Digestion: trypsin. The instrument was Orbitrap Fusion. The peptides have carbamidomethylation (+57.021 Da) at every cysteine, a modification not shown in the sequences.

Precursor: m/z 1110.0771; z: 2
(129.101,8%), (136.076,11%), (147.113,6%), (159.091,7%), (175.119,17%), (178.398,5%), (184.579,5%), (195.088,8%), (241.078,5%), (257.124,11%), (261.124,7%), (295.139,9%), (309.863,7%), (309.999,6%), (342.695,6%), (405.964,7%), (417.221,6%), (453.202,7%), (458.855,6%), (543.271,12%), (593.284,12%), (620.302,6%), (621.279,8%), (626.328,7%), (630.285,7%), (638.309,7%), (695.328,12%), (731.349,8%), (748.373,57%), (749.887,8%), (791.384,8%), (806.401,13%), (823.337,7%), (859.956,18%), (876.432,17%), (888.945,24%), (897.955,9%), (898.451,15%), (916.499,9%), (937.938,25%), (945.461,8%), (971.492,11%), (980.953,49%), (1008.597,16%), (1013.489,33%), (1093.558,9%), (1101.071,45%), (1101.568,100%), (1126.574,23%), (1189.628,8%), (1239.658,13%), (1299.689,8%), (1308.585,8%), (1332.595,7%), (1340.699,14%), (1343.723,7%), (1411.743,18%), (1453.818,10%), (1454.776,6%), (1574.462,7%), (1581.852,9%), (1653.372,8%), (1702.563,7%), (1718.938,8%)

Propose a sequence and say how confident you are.
QGAMLHGLATLLHQPAYNQR
Conf.: 0.99

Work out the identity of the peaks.
136.076,immonium Y
175.119,y1
195.088,int. HG
257.124,b3
417.221,y3
620.302,b6-H2O
621.279,b6-NH3
638.309,b6
695.328,b7
731.349,y6-NH3
748.373,y6
791.384,b8-NH3
859.956,y15^2+
876.432,y7
916.499,y16^2+
1013.489,y8
1101.071,precursor-H2O^2+
1101.568,precursor-NH3^2+
1126.574,y9
1189.628,b12-NH3
1239.658,y10
1340.699,y11
1343.723,b13
1411.743,y12
1581.852,y14

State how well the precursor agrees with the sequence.
The deviation from the calculated m/z of 1110.0787 is -1.5 ppm.